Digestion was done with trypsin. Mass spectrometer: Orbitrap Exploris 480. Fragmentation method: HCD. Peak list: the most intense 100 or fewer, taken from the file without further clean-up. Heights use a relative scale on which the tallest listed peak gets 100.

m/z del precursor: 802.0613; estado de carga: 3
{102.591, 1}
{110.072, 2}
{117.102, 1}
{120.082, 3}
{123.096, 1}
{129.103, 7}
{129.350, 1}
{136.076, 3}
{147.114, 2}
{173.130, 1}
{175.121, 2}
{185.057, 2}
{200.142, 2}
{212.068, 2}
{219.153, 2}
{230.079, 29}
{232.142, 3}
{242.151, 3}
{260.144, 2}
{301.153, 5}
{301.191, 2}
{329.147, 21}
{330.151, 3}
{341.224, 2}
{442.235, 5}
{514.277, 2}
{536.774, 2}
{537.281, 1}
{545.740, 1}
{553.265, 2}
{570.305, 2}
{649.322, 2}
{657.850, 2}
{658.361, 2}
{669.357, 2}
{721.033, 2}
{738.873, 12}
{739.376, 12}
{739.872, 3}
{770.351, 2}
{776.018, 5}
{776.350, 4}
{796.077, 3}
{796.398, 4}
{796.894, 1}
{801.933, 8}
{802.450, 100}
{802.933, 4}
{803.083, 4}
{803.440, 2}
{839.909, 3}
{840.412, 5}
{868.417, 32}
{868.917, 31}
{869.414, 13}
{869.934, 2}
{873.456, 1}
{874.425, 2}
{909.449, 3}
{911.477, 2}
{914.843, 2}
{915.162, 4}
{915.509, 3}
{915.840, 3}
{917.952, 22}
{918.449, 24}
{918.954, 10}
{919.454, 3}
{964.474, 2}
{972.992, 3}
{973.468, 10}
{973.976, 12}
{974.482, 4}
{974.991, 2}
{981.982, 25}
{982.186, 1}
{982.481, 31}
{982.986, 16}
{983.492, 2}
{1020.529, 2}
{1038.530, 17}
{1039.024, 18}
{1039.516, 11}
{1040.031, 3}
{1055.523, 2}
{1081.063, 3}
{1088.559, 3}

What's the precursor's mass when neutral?
A neutral mass of 2403.162 Da follows from (m/z − 1.00728) × 3.

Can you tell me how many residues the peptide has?
Residue count: 22.

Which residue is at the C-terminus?
R (arginine).

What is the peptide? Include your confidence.
* DNVIQVGSDYGALPNRWSAEGR | 99%

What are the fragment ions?
136.076,Y immonium
175.121,y1
212.068,b2-H2O
230.079,b2
232.142,y2
242.151,internal IQ
301.153,a3
329.147,b3
330.151,b3 13C
341.224,internal VIQ
442.235,b4
536.774,y9^2+
553.265,b5-NH3
669.357,b6
738.873,y13^2+
739.376,y13^2+ 13C
739.872,y13^2+ 13C2
796.077,parent-H2O^3+
796.398,y14^2+
796.894,y14^2+ 13C
839.909,y15^2+
840.412,y15^2+ 13C
868.417,y16^2+
868.917,y16^2+ 13C
869.414,y16^2+ 13C2
909.449,y17-NH3^2+
917.952,y17^2+
918.449,y17^2+ 13C
918.954,y17^2+ 13C2
919.454,y17^2+ 13C3
972.992,y18-H2O^2+
973.468,y18-NH3^2+
973.976,y18-NH3^2+ 13C
974.482,y18-NH3^2+ 13C2
974.991,y18-NH3^2+ 13C3
981.982,y18^2+
982.481,y18^2+ 13C
982.986,y18^2+ 13C2
983.492,y18^2+ 13C3
1038.530,y19^2+
1039.024,y19^2+ 13C
1039.516,y19^2+ 13C2
1055.523,y9-NH3

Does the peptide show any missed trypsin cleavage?
1, on the C-terminal side of R16.